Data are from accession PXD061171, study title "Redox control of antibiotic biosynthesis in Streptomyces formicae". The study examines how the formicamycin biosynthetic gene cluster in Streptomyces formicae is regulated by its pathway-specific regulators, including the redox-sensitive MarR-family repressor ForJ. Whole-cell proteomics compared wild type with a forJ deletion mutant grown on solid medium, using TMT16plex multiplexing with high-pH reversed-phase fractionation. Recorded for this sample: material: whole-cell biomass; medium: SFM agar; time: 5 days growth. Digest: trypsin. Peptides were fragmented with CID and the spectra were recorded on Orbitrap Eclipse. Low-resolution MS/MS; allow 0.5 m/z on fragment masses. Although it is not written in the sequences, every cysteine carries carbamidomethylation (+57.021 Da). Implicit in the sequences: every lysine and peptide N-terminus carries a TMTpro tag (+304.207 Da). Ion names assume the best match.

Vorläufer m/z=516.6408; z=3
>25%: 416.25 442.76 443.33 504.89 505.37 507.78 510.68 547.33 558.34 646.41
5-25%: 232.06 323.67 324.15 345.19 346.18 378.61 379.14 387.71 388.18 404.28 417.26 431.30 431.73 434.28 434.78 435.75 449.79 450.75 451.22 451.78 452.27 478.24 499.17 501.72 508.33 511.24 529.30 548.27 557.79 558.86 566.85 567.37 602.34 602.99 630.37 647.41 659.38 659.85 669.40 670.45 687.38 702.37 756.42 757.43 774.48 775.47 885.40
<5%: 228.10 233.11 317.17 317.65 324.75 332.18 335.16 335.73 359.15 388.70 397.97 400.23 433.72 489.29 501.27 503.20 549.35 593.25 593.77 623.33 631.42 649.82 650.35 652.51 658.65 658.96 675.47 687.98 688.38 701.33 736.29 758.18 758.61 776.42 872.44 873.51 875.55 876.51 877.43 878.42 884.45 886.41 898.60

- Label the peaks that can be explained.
  m/z 232.06: y2 +GR
m/z 345.19: y3 +I
m/z 416.25: y4 +A
m/z 529.30: y5 +I
m/z 630.37: y6 +T
m/z 687.38: y7 +G
m/z 451.78: y9 2+ +QS
m/z 434.28: b1 +E
m/z 547.33: b2 +L
m/z 646.41: b3 +V
m/z 602.34: b9 2+
m/z 659.38: b10 2+ +I
m/z 442.76: y9-H2O 2+
m/z 450.75: b6-H2O 2+
m/z 387.71: y8 2+ or b4 2+
m/z 557.79: y11 2+ or b8-H2O 2+
m/z 756.42: b4-H2O or y8-H2O
m/z 774.48: y8 or b4
m/z 548.27: b2 iso1

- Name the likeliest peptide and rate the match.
  - ELVQSGTIAIGR	very high

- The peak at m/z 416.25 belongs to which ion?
  Peak m/z 416.25 -> y4: the last 4 residues (AIGR), charge 1+.